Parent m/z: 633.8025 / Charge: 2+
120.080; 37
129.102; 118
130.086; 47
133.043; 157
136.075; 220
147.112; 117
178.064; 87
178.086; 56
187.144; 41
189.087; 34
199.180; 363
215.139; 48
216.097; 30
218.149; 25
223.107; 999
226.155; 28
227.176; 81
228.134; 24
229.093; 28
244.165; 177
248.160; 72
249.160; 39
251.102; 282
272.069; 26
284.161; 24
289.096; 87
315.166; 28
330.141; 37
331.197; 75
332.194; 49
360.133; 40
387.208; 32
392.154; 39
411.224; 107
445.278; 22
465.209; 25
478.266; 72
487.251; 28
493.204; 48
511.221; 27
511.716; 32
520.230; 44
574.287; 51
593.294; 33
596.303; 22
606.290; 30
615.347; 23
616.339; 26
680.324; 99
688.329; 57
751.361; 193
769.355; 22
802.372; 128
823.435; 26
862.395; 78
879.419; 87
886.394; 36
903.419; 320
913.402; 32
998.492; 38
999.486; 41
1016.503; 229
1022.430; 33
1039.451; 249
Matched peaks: y1-H2O (129.102) | y1-NH3 (130.086) | imm Y (136.075) | y1 (147.112) | internal LT-CO (187.144) | internal LT (215.139) | internal TN (216.097) | a2 (223.107) | internal NN (229.093) | y2 (248.160) | b2 (251.102) | internal TNN (330.141) | internal NNY (392.154) | y3 (411.224) | internal TNNY (493.204) | y4 (574.287) | y5 (688.329) | y6 (802.372) | y7-NH3 (886.394) | y7 (903.419) | y8-H2O (998.492) | y8-H2O isotope (999.486) | y8 (1016.503)
Plausible peptides:
1. SYLTNNYYTK | 99%
Modified residues: none | Calculated mass: 1265.5928 Da | Matched intensity: 54% | Backbone bonds with an ion: 8 of 9 | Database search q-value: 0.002 | Order not shown by the fragments: S1-Y2

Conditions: The protein sample was treated with trypsin for digestion. Fragmentation by HCD; spectra measured on Q Exactive HF.